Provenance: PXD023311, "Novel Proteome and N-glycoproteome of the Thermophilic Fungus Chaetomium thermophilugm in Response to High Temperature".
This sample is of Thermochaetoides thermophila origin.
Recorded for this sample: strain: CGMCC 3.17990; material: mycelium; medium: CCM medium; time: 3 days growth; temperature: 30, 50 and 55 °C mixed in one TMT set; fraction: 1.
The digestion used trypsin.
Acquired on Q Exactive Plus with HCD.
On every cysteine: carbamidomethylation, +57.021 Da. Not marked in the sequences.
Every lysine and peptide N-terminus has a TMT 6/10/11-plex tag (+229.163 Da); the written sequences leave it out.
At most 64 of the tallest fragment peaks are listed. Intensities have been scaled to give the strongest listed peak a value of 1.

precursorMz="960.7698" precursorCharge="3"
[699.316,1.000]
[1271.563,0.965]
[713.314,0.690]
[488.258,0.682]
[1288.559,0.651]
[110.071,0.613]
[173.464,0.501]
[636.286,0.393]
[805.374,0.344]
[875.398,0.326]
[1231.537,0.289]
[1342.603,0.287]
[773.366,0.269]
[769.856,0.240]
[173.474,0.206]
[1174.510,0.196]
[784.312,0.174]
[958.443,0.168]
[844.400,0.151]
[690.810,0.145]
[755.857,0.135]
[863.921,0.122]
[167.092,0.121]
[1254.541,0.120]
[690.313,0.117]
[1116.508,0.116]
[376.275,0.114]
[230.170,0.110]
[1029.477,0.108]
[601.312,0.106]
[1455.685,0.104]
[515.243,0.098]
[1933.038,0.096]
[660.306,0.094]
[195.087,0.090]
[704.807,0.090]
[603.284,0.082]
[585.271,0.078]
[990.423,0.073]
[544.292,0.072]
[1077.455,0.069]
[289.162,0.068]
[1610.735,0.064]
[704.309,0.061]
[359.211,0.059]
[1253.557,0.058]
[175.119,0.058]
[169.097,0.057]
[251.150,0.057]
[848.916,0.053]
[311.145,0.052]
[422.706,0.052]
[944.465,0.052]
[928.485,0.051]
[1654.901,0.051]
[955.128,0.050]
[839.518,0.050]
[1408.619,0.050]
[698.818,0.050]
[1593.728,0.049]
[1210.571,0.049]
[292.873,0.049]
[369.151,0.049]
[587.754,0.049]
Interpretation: EGGAGGDANASDGHLAPPSDGSAGN(deam)AQNR
Confidence in the match: near certain
Modifications: deamidation on N25 | Monoisotopic mass: 2879.2869 Da | Intensity explained: 69% | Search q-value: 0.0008 | From protein: Eukaryotic translation initiation factor 2A (CTHT_0017410, G0S2J1) | Location: 536-564 | Taxon: Chaetomium thermophilum | Measured neutral mass: 2879.288 Da | Order taken from the database: G2-A4, G6-D7, G21-A23, A26-Q27
Peak identities: y13 = 1271.56, b14(2+) = 713.31, y4 = 488.26, b13 = 1288.56, imm. H = 110.07, y13(2+) = 636.29, b16(2+) = 805.37, y9 = 875.40, b12 = 1231.54, y14 = 1342.60, b7 = 773.37, b15(2+) = 769.86, y12 = 1174.51, b9 = 958.44, b8 = 844.40, int GH-28 = 167.09, y13-17 = 1254.54, b11 = 1116.51, tag ion = 230.17, b10 = 1029.48, b5 = 601.31, y15 = 1455.69, y6 = 660.31, int GH = 195.09, b14-18(2+)+i = 704.81, y5 = 603.28, y10 = 990.42, b4 = 544.29, y11 = 1077.46, y2 = 289.16, b14-18(2+) = 704.31, b1 = 359.21, y13-18 = 1253.56, y1 = 175.12, int AP = 169.10, int HL = 251.15, y12(2+) = 587.75